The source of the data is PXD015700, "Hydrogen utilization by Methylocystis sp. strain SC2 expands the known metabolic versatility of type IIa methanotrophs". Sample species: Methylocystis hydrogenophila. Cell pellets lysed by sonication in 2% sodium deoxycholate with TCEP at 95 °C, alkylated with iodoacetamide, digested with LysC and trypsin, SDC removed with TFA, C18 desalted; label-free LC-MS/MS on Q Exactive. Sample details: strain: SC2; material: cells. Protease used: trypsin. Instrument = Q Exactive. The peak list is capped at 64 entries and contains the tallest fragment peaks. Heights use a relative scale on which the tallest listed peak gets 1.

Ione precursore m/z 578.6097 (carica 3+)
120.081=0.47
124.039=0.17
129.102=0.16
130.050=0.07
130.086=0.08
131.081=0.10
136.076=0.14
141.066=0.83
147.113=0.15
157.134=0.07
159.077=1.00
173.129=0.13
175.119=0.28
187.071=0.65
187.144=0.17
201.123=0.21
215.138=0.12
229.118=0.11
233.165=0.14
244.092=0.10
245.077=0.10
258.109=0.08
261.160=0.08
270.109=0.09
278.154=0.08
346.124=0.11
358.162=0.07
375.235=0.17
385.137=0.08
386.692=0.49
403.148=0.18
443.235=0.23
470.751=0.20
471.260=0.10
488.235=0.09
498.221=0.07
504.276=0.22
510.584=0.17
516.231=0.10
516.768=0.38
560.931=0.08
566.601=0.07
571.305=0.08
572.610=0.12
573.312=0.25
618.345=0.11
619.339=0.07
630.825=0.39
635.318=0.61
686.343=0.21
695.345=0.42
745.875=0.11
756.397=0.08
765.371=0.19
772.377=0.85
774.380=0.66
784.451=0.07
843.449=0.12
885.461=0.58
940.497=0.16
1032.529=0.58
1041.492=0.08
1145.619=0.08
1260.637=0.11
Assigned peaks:
175.119,y1
375.235,y3
504.276,y4
635.318,y5
772.377,y6
386.692,y6 2+
885.461,y7
443.235,y7 2+
1032.529,y8
516.768,y8 2+
1145.619,y9
573.312,y9 2+
1260.637,y10
630.825,y10 2+
695.345,y11 2+
745.875,y12 2+
774.380,y13 2+
187.071,b2
244.092,b3
686.343,y11-H2O 2+
765.371,y13-H2O 2+
159.077,a2
572.610,prec-H2O 3+
173.129,int TV-CO
201.123,int TV
229.118,int DI
233.165,int IF-CO
245.077,int ED
261.160,int IF
346.124,int TED
358.162,int EDI
403.148,int GTED
120.081,imm(F)
Peptide: GEGTEDIFLHMETVR 0.99
Molecular formula: C74H116N20O26S
Calculated monoisotopic mass: 1732.8090 Da
Precursor error: -1.0 ppm
Explained intensity: 72%
Bonds covered: 12 of 14